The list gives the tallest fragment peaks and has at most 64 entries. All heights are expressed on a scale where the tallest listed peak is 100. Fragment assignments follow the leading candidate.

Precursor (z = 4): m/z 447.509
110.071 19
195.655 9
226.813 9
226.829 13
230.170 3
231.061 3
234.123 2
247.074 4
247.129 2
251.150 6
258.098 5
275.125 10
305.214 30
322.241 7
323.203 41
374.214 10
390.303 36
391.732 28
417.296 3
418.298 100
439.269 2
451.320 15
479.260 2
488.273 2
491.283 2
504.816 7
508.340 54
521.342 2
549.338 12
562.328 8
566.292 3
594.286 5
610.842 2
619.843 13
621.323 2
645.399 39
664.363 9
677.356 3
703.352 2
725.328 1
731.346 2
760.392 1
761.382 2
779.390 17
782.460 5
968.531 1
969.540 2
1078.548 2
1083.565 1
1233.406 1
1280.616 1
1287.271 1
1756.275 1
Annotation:
451.320  y1
508.340  y2
645.399  y3
323.203  y3²⁺
782.460  y4
391.732  y4²⁺
504.816  y6²⁺
562.328  y7²⁺
619.843  y8²⁺
418.298  b1
549.338  b2
664.363  b3
779.390  b4
610.842  y8-H2O²⁺
761.382  b4-H2O
390.303  a1
521.342  a2
231.061  int. DD
247.074  int. MD
247.129  int. HH-CO
251.150  int. IH
275.125  int. HH
479.260  int. DLIH
110.071  imm H
305.214  whole tag
What it could be: {"[TMTpro]-IMDDLIHHGK[TMTpro]": "firm"}
Elemental formula: C67[13C]14H133N17[15N]4O21S
Theoretical neutral mass: 1786.0057 Da
Explained intensity: 83%
Cleavages seen: 8 of 9
Order taken from the database: none

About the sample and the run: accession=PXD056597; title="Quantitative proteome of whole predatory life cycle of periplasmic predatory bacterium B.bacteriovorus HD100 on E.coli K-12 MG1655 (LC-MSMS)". The sample was sourced from Bdellovibrio bacteriovorus HD100. The sample: strain: HD100 and K-12 MG1655; material: cell pellet; genotype: wild type; medium: Ca/HEPES buffer. Protease for the digest: trypsin. Instrument of acquisition: Orbitrap Fusion Lumos.